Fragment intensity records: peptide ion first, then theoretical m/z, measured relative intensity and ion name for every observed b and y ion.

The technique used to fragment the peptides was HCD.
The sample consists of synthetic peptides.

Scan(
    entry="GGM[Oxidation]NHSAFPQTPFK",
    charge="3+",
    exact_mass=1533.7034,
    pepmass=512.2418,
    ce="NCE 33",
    peak_mz=np.array([115.050,147.113,294.181,336.132,359.200,391.234,432.734,458.193,492.282,511.769,513.187,600.219,620.340,637.320,671.257,710.838,717.393,818.325,864.461]),
    rel=np.array([2,22,11,7,66,43,6,3,31,67,5,5,17,4,41,5,100,23,5]),
    ion=["b2","y1","y2","b7++","y6++","y3","y7++","b9++","y4","y9++","b5","b6","y5","y11++","b7","y12++","y6","b8","y7"]
)

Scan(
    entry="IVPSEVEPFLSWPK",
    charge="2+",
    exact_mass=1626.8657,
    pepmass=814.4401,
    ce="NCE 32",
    peak_mz=np.array([147.113,213.160,244.166,310.213,430.245,437.745,502.266,517.277,526.287,616.322,625.356,630.361,659.838,708.364,754.398,757.898,777.429,874.482,1003.525,1102.593,1231.636,1318.668,1415.721]),
    rel=np.array([4,17,49,1,18,5,1,19,2,1,1,8,1,55,1,2,5,100,43,27,21,33,27]),
    ion=["y1","b2","y2","b3","y3","y7++","y8++","y4","b5","y10++","b6","y5","y11++","y12++","b7","y13++","y6","y7","y8","y9","y10","y11","y12"]
)

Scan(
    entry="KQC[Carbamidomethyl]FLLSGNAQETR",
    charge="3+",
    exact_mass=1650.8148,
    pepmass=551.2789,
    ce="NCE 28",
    peak_mz=np.array([175.119,267.138,276.167,339.176,359.678,405.209,431.704,439.234,524.766,533.268,560.284,564.260,604.305,677.344,718.348,775.369,790.428,862.401,877.460,934.482,975.485]),
    rel=np.array([28,6,71,16,6,100,10,8,9,52,8,44,33,100,28,45,36,68,7,10,14]),
    ion=["y1","y4++","y2","b5++","y6++","y3","y8++","b7++","b9++","y4","b10++","b4","y5","b5","y6","y7","b6","y8","b7","b8","y9"]
)